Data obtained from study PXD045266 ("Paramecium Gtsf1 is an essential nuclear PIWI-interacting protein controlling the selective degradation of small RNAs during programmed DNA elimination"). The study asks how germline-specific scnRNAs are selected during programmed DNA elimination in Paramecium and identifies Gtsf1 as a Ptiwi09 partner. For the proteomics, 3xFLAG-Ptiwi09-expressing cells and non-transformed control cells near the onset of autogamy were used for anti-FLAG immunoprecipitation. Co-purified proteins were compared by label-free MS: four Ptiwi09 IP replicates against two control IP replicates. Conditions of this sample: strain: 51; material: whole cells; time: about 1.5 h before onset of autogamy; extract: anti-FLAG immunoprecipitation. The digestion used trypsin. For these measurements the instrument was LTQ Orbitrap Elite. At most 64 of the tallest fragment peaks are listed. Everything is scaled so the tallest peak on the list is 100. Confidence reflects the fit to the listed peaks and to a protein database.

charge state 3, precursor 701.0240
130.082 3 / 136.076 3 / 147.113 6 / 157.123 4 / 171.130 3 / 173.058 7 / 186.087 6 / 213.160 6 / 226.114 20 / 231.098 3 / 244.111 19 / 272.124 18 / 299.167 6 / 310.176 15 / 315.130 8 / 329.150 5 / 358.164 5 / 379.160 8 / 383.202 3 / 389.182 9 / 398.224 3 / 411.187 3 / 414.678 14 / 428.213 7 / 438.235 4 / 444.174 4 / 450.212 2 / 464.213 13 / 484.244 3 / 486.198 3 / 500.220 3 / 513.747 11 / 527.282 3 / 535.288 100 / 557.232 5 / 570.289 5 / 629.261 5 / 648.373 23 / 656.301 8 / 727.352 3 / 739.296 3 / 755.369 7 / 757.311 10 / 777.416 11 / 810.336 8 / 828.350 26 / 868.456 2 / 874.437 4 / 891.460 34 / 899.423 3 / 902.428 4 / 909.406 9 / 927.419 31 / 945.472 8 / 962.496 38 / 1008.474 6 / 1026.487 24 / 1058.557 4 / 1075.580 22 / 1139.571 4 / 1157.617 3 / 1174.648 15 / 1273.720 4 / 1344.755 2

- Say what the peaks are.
  535.288 [y4]; 962.496 [y8]; 891.460 [y7]; 927.419 [b10]; 828.350 [b9]; 1026.487 [b11]; 648.373 [y5]; 1075.580 [y9]; 272.124 [b3]; 310.176 [y2]; 1174.648 [y10]; 777.416 [y6]; 757.311 [b8]; 909.406 [b10-H2O]; 389.182 [internal-PQY]; 315.130 [internal-ANE]; 810.336 [b9-H2O]; 945.472 [y8-NH3]; 173.058 [b2]; 428.213 [internal-LANE]; 186.087 [internal-GQ]; 1008.474 [b11-H2O]; 213.160 [internal-VL]; 147.113 [y1]; 329.150 [b4]; 1058.557 [y9-NH3]; 1139.571 [b12]; 1273.720 [y11]; 874.437 [y7-NH3]; 444.174 [b5]; 438.235 [y3]; 1157.617 [y10-NH3]; 739.296 [b8-H2O]; 899.423 [a10]; 136.076 [immonium Y]; 1344.755 [y12]

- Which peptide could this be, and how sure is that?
  DGVGDGQQAVVLANELPQYK 0.99